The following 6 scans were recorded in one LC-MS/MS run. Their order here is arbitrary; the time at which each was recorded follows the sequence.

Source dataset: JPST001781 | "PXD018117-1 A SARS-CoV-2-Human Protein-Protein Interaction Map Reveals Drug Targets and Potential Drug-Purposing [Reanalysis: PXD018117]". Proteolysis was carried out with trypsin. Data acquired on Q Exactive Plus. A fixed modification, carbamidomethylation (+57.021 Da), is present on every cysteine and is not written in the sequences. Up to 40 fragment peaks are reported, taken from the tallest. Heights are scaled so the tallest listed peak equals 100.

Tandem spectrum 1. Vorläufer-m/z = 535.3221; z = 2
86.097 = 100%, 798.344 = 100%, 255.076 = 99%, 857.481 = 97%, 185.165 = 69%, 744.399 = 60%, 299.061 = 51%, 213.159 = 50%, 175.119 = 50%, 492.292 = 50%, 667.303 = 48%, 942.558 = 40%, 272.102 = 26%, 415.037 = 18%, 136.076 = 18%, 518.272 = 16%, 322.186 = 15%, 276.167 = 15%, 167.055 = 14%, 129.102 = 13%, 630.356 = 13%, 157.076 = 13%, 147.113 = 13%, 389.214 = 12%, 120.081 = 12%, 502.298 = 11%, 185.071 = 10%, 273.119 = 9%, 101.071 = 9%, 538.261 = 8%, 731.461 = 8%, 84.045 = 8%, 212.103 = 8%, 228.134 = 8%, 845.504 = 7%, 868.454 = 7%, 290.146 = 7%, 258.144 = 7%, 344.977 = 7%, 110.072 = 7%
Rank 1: VIINQIVDR
How sure: 99%
Labelled peaks: 84.045 Q-NH3 immonium; 86.097 L/I immonium; 101.071 Q immonium; 175.119 y1; 185.165 a2; 213.159 b2; 228.134 internal-IN; 273.119 y2-NH3; 290.146 y2; 389.214 y3; 502.298 y4; 630.356 y5; 744.399 y6; 857.481 y7
RT (min): 29.9

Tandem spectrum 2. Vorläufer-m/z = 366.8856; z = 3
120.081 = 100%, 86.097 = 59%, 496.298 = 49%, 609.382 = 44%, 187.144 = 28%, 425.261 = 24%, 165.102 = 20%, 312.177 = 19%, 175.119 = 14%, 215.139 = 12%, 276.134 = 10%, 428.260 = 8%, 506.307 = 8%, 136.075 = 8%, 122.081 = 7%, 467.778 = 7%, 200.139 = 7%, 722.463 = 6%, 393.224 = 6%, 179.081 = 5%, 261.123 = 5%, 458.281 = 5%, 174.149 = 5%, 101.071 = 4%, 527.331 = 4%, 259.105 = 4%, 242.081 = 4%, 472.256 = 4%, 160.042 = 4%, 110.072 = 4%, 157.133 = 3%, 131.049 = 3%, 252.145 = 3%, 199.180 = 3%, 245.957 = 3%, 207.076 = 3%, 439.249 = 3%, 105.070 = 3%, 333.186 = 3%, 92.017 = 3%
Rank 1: FQTLLALHR
How sure: 99%
Labelled peaks: 86.097 L/I immonium; 101.071 Q immonium; 110.072 H immonium; 120.081 F immonium; 175.119 y1; 187.144 internal-TL-CO; 215.139 internal-TL; 259.105 b2-NH3; 276.134 b2; 312.177 y2; 425.261 y3; 467.778 y8-NH3 2+; 472.256 b4-H2O; 496.298 y4; 609.382 y5; 722.463 y6
RT (min): 31.6

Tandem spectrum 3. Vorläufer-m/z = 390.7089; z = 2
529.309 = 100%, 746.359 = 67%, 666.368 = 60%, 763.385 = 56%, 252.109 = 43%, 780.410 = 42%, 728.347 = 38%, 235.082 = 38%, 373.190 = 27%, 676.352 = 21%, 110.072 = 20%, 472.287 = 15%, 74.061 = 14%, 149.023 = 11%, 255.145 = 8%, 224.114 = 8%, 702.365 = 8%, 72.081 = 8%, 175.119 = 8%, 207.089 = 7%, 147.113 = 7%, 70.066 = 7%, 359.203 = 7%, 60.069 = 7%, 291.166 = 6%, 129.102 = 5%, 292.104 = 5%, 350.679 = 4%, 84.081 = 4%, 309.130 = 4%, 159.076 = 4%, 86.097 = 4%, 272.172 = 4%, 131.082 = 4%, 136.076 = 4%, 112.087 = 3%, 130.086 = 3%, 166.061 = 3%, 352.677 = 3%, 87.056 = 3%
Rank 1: NHGLSPR
How sure: 99%
Labelled peaks: 70.066 P immonium; 86.097 L/I immonium; 87.056 a1; 110.072 H immonium; 112.087 R-NH3 immonium; 175.119 y1; 224.114 a2; 235.082 b2-NH3; 252.109 b2; 255.145 y2-NH3; 272.172 y2; 292.104 b3-NH3; 309.130 b3; 359.203 y3; 472.287 y4; 529.309 y5; 666.368 y6; 780.410 precursor
RT (min): 9.7

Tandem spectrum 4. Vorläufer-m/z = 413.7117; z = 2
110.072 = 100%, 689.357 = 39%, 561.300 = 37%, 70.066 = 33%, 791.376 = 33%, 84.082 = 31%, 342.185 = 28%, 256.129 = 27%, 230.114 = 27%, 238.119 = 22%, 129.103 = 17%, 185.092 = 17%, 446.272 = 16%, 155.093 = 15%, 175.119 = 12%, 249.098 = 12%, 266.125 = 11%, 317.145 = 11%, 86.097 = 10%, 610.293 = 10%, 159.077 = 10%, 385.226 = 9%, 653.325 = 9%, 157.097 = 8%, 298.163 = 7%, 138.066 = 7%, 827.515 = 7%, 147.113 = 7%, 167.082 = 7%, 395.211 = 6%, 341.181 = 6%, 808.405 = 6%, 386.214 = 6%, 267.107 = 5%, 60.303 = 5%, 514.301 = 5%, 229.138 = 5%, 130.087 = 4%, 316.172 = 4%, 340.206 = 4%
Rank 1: HQDVATR
How sure: 98%
Labelled peaks: 110.072 H immonium; 175.119 y1; 249.098 b2-NH3; 266.125 b2; 446.272 y4; 561.300 y5; 689.357 y6
RT (min): 8.5

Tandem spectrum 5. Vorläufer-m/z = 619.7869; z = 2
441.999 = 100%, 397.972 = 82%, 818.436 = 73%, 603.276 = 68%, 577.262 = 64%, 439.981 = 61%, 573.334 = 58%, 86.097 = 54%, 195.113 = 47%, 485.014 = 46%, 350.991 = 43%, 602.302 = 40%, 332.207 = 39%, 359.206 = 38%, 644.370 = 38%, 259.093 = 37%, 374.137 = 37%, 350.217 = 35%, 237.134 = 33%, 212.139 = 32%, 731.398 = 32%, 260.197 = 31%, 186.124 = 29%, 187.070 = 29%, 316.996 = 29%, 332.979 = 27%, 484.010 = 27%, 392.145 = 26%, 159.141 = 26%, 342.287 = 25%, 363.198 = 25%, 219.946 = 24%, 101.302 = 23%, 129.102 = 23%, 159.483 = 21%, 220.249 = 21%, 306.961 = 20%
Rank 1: GESM[Oxidation]SSAPLSTR
How sure: 99%
Labelled peaks: 86.097 L/I immonium; 187.070 b2; 363.198 y3; 573.334 y5; 644.370 y6; 731.398 y7; 818.436 y8
RT (min): 14.8

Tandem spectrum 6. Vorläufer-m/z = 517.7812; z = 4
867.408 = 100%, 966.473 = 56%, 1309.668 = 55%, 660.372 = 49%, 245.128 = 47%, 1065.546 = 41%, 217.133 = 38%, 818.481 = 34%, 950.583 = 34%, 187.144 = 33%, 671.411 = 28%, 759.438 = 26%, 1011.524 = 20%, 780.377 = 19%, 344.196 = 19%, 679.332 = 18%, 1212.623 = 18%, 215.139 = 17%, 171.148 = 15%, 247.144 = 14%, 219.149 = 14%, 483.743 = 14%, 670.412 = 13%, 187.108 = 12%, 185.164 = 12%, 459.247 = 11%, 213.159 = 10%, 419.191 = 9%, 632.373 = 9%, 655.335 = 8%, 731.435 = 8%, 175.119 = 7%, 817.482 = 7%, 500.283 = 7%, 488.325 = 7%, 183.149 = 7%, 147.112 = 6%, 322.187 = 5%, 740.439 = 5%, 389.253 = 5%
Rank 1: KIFVDGVPFVVSTGYHFR
How sure: 99%
Labelled peaks: 175.119 y1; 187.108 internal-VS; 217.133 internal-PF-CO; 219.149 internal-FV-CO; 245.128 internal-PF; 247.144 internal-FV; 322.187 y2; 344.196 internal-VPF; 389.253 b3; 419.191 internal-FVDG; 459.247 y3; 483.743 y8 2+; 488.325 b4; 632.373 a6; 655.335 y11 2+; 660.372 b6; 679.332 y5; 759.438 b7; 780.377 y6; 867.408 y7; 966.473 y8; 1065.546 y9; 1212.623 y10; 1309.668 y11
RT (min): 43.2